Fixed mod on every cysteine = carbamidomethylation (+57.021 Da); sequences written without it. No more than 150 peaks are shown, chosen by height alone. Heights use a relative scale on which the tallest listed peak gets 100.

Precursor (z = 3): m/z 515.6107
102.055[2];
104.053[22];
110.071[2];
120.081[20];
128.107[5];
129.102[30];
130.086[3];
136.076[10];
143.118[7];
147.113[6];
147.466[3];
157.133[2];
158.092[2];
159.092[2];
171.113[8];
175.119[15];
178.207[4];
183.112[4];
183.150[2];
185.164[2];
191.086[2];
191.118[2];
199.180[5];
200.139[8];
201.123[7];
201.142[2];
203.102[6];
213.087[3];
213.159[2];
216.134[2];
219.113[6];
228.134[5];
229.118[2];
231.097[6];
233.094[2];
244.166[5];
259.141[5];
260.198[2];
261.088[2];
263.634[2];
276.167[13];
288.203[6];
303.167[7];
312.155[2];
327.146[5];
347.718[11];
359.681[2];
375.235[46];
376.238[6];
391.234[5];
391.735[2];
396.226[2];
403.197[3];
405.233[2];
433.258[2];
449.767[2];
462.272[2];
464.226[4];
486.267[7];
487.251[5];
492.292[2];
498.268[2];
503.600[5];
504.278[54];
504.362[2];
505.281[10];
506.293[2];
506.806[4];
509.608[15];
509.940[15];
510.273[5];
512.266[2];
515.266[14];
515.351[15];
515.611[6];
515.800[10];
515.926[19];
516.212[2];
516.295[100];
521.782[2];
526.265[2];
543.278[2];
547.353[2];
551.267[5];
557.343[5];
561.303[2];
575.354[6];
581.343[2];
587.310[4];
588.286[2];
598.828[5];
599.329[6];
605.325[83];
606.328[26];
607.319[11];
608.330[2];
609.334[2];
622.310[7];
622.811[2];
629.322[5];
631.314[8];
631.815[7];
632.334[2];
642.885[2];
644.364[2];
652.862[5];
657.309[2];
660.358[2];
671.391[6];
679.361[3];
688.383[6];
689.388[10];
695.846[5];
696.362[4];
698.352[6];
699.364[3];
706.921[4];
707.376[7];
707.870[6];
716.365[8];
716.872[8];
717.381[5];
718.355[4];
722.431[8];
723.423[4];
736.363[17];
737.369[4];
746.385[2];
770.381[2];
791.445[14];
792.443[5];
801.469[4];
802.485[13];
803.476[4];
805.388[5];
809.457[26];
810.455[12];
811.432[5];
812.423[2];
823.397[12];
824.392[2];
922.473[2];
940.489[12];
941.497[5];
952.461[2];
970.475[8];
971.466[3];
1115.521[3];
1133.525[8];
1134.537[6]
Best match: LGIKYFSMTEVTR (prob. 99%)
Modified residues: none
Elemental formula: C70H113N17O20S
Observed mass: 1543.810 Da
Peptide ends: one end was not made by the enzyme
Order not shown by the fragments: none
Ion assignments: 175.12 is y1, 276.17 is y2, 375.24 is y3, 504.28 is y4, 605.33 is y5, 303.17 is y5²⁺, 736.36 is y6, 823.40 is y7, 970.48 is y8, 1133.53 is y9, 631.31 is y10²⁺, 716.37 is y12²⁺, 171.11 is b2, 575.35 is b5, 722.43 is b6, 809.46 is b7, 405.23 is b7²⁺, 940.49 is b8, 158.09 is y1-NH3, 259.14 is y2-NH3, 486.27 is y4-H2O, 487.25 is y4-NH3, 587.31 is y5-H2O, 718.36 is y6-H2O, 359.68 is y6-H2O²⁺, 805.39 is y7-H2O, 403.20 is y7-H2O²⁺, 952.46 is y8-H2O, 1115.52 is y9-H2O, 622.31 is y10-H2O²⁺, 557.34 is b5-H2O, 791.45 is b7-H2O, 396.23 is b7-H2O²⁺, 512.27 is b9-H2O²⁺, 143.12 is a2, 547.35 is a5, 509.61 is precursor-H2O³⁺, 515.61 is precursor³⁺, 183.11 is internal-VT-H2O, 201.12 is internal-VT, 203.10 is internal-TE-CO, 213.09 is internal-TE-H2O, 229.12 is internal-EV, 231.10 is internal-TE, 233.09 is internal-MT, 462.27 is internal-GIKY, 526.27 is internal-KYFS, 102.06 is immonium E, 104.05 is immonium M, 120.08 is immonium F, 136.08 is immonium Y, 376.24 is y3 13C, 505.28 is y4 13C, 506.29 is y4 13C2, 509.94 is precursor-H2O³⁺ 13C, 510.27 is precursor-H2O³⁺ 13C2, 606.33 is y5 13C, 622.81 is y10-H2O²⁺ 13C, 631.82 is y10²⁺ 13C, 716.87 is y12²⁺ 13C, 717.38 is y12²⁺ 13C2, 723.42 is b6 13C, 737.37 is y6 13C, 792.44 is b7-H2O 13C, 810.46 is b7 13C, 824.39 is y7 13C, 941.50 is b8 13C, 971.47 is y8 13C, 1134.54 is y9 13C

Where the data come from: The sample: run type: standard; material: synthetic tryptic peptide pool. The spectra come from Orbitrap Fusion ETD, and fragmentation was by HCD. These are synthetic peptides, not a digest.